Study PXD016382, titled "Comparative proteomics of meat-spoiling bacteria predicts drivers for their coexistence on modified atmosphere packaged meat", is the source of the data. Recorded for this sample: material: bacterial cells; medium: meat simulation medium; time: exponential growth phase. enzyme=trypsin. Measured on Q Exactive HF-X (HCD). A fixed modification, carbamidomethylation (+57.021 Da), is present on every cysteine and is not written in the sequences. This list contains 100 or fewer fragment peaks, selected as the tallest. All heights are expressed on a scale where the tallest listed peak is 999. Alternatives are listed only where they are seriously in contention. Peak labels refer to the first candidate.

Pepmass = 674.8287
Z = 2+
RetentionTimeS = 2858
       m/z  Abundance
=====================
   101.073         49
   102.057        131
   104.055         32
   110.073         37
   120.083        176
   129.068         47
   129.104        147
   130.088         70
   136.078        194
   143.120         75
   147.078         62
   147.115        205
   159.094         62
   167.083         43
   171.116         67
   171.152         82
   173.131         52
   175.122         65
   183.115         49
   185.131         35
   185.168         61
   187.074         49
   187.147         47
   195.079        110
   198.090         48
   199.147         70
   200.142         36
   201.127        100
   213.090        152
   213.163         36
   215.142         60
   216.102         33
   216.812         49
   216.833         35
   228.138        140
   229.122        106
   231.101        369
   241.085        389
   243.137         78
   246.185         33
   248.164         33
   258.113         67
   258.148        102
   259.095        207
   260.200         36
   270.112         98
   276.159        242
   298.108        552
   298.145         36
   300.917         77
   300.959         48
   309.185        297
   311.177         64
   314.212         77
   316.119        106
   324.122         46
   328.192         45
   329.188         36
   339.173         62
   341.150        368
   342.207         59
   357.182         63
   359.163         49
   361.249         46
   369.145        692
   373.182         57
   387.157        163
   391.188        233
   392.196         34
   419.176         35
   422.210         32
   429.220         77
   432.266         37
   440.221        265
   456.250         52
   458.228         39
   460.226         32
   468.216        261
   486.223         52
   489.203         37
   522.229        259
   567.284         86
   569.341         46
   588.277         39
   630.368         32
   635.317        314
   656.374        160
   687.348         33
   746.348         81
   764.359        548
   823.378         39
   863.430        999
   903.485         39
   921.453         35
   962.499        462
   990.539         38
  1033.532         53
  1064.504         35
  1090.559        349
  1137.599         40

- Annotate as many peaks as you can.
  101.07: int. GA-CO, 102.06: a1+, 104.06: imm(M), 129.07: int. GA, 129.10: y1-H2O+, 130.09: y1-NH3+, 143.12: int. AV-CO, 147.12: y1+, 171.12: int. AV, 171.15: int. VV-CO, 187.07: int. EG, 199.15: int. VV, 201.13: int. VE-CO, 215.14: int. EL-CO, 228.14: int. GAV, 229.12: int. VE, 231.10: a2+, 241.09: b2-H2O+, 243.14: int. EL, 258.11: int. EGA, 258.15: y2-H2O+, 259.10: b2+, 276.16: y2+, 298.11: b3-H2O+, 316.12: b3+, 328.19: int. VVE, 342.21: int. VEL, 357.18: int. EGAV, 359.16: a4+, 369.15: b4-H2O+, 373.18: y3-H2O+, 387.16: b4+, 391.19: y3+, 458.23: a5+, 468.22: b5-H2O+, 486.22: b5+, 522.23: y4+, 567.28: b6-H2O+, 635.32: y5+, 746.35: y6-H2O+, 764.36: y6+, 863.43: y7+, 962.50: y8+, 1033.53: y9+, 1090.56: y10+

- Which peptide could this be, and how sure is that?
  EEGAVVELMDEK, probability 99%

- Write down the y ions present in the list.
  y1, y2, y3, y4, y5, y6, y7, y8, y9 and y10.